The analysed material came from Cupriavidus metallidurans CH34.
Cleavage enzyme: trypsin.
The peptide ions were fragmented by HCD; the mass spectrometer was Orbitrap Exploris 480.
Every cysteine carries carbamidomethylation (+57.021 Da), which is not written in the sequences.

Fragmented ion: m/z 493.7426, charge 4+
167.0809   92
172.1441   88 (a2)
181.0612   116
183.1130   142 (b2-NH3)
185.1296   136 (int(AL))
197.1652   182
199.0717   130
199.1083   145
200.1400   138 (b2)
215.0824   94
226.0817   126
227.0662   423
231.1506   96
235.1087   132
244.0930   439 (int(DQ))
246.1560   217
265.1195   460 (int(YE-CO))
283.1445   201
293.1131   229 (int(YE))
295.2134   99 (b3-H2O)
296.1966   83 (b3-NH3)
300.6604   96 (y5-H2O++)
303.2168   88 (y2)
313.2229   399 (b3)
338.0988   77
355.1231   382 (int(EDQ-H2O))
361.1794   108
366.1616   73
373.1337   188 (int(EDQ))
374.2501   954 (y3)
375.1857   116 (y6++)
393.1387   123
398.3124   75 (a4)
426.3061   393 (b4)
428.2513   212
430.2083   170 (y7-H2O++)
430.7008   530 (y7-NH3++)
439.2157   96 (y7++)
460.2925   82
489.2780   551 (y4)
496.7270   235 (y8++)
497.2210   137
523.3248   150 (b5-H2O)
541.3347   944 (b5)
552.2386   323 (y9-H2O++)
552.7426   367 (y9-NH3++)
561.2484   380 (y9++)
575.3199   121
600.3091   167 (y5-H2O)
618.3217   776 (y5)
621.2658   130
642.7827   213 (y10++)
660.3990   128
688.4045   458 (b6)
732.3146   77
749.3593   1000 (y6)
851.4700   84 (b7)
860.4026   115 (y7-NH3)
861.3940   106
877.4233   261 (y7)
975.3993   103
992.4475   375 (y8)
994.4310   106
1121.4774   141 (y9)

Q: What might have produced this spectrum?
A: KALLDFYEDQMEDARK, probability 0.99

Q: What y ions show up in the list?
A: y2, y3, y4, y5, y6, y7, y8, y9 and y10.

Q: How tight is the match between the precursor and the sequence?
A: Expected m/z 493.7425; deviation +0.3 ppm.

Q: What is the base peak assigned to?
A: m/z 749.3593 corresponds to y6, i.e. the last 6 residues (MEDARK), charge 1+.